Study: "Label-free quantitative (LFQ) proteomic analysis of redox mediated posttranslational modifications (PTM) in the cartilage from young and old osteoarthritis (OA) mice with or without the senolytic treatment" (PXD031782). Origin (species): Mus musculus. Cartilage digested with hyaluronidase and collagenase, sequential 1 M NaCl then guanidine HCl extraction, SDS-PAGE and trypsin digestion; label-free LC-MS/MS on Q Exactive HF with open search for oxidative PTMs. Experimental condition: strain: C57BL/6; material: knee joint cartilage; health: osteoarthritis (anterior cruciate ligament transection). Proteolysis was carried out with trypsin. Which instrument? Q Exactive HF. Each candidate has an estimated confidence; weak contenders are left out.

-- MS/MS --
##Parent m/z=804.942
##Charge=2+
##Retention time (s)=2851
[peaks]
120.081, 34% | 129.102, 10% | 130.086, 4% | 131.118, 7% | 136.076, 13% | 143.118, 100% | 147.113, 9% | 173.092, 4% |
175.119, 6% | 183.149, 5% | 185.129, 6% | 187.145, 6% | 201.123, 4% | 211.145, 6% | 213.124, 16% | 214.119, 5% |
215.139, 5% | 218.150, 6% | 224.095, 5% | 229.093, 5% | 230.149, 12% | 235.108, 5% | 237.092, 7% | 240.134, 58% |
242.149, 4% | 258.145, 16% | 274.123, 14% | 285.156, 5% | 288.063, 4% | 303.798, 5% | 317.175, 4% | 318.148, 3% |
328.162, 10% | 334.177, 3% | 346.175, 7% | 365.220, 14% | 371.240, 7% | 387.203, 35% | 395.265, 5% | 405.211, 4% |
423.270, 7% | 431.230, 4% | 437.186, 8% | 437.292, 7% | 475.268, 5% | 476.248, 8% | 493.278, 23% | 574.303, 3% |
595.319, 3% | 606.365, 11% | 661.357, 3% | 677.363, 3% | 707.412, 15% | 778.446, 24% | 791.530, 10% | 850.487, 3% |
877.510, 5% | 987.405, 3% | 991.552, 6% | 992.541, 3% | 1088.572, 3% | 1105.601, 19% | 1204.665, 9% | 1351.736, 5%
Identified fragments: 120.081 = imm F; 129.102 = y1-H2O; 130.086 = y1-NH3; 143.118 = a1; 147.113 = y1; 173.092 = internal-AT; 187.145 = internal-TL-CO; 201.123 = y2-NH3; 214.119 = internal-VN; 215.139 = internal-TL; 218.150 = y2; 229.093 = internal-NN; 230.149 = a2; 235.108 = internal-SF; 240.134 = b2-H2O; 242.149 = internal-LQ; 258.145 = b2; 285.156 = internal-NVA; 328.162 = internal-VNN; 334.177 = internal-SFV; 365.220 = y3; 387.203 = b3-H2O; 405.211 = b3; 475.268 = y4-H2O; 476.248 = y4-NH3; 493.278 = y4; 606.365 = y5; 707.412 = y6; 778.446 = y7; 877.510 = y8; 991.552 = y9; 1088.572 = y10-NH3; 1105.601 = y10; 1204.665 = y11; 1351.736 = y12
Peptide candidates: {"[Carbamidomethyl]-ISFVNNVATLQFAK": 0.70, "anything else": 0.30}
Measured neutral mass: 1607.869 Da